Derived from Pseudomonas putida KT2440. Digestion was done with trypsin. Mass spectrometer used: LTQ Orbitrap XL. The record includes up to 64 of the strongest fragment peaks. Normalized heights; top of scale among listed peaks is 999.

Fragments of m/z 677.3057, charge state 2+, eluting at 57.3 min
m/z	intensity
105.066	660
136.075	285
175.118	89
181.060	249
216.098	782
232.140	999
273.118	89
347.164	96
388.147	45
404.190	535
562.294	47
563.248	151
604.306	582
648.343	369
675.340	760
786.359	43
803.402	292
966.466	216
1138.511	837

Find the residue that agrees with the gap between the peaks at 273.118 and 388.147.
That is a gap of 115.029, so it matches aspartate (D) (residue mass 115.027).

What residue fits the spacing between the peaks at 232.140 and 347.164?
The difference is 115.024, which corresponds to asparagine (N) with deamidation, residue mass 115.027.

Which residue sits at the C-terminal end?
Residue: arginine (R).

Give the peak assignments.
175.118 y_1 +R
232.140 y_2 +G
347.164 y_3 +N[Deamidated]
404.190 y_4 +G
604.306 y_6 +SI
675.340 y_7 +A
803.402 y_8 +Q
966.466 y_9 +Y
1138.511 y_11 +GD
216.098 b_2 +SQ
273.118 b_3 +G
388.147 b_4 +D
136.075 Imm-Y

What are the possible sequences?
SQGDYQASIGN[Deamidated]GR 99%

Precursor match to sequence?
That is an error of +0.9 ppm, since the calculated m/z is 677.3051.

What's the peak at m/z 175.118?
m/z 175.118 = y_1; the last residue (R), charge 1+.

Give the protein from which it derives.
histidine kinase (PP_3761, Q88GG3), residues 138 to 150.